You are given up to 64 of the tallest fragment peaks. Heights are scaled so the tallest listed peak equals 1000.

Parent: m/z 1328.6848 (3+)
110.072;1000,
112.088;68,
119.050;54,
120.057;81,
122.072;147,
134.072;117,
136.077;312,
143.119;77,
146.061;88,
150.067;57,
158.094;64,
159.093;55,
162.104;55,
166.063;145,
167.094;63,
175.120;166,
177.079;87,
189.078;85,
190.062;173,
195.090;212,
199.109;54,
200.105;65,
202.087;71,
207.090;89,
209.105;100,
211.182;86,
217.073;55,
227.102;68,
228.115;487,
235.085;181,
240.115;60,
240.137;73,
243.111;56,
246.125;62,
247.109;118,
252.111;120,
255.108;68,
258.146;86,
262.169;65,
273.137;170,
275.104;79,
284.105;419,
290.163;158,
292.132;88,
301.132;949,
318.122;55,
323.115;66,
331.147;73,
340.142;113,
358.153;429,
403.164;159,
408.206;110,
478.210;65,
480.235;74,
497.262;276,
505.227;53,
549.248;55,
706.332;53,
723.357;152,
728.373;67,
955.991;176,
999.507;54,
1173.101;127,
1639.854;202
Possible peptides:
1. YHGLSGLVQYQMAQLLRDRDWINQVYLPENHAR (prob. 0.90)
Formula: C178H271N53O50S | Calculated mass: 3983.0013 Da | Organism: Homo sapiens | Measured neutral mass: 3983.033 Da | Residues whose order the peaks leave open: Y1-H2, L4-L7, V8-D18, R19-D20, W21-V25, Y26-L27, P28-E29, N30-A32
Ions assigned:
110.072;1000 = imm H,
112.088;68 = imm R-NH3,
119.050;54 = ?,
120.057;81 = ?,
122.072;147 = ?,
134.072;117 = ?,
136.077;312 = imm Y,
143.119;77 = ?,
146.061;88 = ?,
150.067;57 = ?,
158.094;64 = y1-NH3+,
159.093;55 = imm W,
162.104;55 = ?,
166.063;145 = ?,
167.094;63 = int HG-CO,
175.120;166 = y1+,
177.079;87 = ?,
189.078;85 = ?,
190.062;173 = ?,
195.090;212 = int HG,
199.109;54 = int PE-CO,
200.105;65 = int AQ,
202.087;71 = ?,
207.090;89 = ?,
209.105;100 = int HA,
211.182;86 = ?,
217.073;55 = ?,
227.102;68 = int PE,
228.115;487 = ?,
235.085;181 = ?,
240.115;60 = ?,
240.137;73 = int GLS-H2O,
243.111;56 = int NQ,
246.125;62 = ?,
247.109;118 = ?,
252.111;120 = int NH,
255.108;68 = ?,
258.146;86 = int GLS,
262.169;65 = ?,
273.137;170 = a2+,
275.104;79 = ?,
284.105;419 = ?,
290.163;158 = ?,
292.132;88 = int QY,
301.132;949 = b2+,
318.122;55 = ?,
323.115;66 = ?,
331.147;73 = int QMA,
340.142;113 = b3-H2O+,
358.153;429 = b3+,
403.164;159 = ?,
408.206;110 = ?,
478.210;65 = int PENH,
480.235;74 = y4-NH3+,
497.262;276 = y4+,
505.227;53 = ?,
549.248;55 = int PENHA,
706.332;53 = y6-NH3+,
723.357;152 = y6+,
728.373;67 = b7+,
955.991;176 = y15++,
999.507;54 = y8+,
1173.101;127 = b20++,
1639.854;202 = y13+

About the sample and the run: In terms of species, the sample is from Homo sapiens. The digesting enzyme was trypsin. Dissociation method: HCD.